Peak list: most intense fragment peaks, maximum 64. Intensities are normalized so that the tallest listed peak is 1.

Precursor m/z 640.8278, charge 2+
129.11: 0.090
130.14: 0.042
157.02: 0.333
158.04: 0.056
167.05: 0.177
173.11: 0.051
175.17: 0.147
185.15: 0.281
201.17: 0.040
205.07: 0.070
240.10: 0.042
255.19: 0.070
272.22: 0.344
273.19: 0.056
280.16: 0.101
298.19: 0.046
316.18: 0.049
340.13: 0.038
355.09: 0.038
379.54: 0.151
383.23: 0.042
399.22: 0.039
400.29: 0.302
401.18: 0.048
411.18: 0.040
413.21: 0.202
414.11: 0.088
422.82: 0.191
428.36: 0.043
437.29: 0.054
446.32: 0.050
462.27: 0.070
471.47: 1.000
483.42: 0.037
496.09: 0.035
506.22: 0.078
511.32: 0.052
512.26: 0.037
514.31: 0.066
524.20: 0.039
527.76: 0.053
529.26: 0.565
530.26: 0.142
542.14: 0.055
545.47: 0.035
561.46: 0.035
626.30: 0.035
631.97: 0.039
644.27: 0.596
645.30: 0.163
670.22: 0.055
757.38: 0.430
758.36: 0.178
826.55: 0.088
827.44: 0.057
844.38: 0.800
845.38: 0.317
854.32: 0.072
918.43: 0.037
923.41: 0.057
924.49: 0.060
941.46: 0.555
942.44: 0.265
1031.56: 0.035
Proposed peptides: {"(-17.03)-QDLPSLDEKPR": "99%"}
Modified residues: ammonia loss on the N-terminus | Chemical formula: C55H89N15O20 | Calculated monoisotopic mass: 1279.6408 Da | Error: +0.2 ppm | Residues the ladder does not order: Q1-D2
Fragment matches: y1-H2O+ at 157.02 | y1+ at 175.17 | y2-NH3+ at 255.19 | y2+ at 272.22 | b3+ at 340.13 | y6++ at 379.54 | y3-NH3+ at 383.23 | y3+ at 400.29 | y3+ iso1 at 401.18 | y7++ at 422.82 | b4+ at 437.29 | y8++ at 471.47 | b5-H2O+ at 506.22 | y4-H2O+ at 511.32 | b5+ at 524.20 | y9++ at 527.76 | y4+ at 529.26 | y4+ iso1 at 530.26 | y5-H2O+ at 626.30 | parent-H2O++ at 631.97 | y5+ at 644.27 | y5+ iso1 at 645.30 | y6+ at 757.38 | y6+ iso1 at 758.36 | y7+ at 844.38 | y7+ iso1 at 845.38 | y8-H2O+ at 923.41 | y8-NH3+ at 924.49 | y8+ at 941.46 | y8+ iso1 at 942.44

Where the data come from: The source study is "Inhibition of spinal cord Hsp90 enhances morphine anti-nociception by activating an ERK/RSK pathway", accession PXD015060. This one is from Mus musculus. Sample details: material: spinal cord lysate; extract: SDS-PAGE gel slice, in-gel trypsin digest. Instrument: Orbitrap Fusion Lumos. Fragment masses are of low resolution, good to about 0.5 m/z.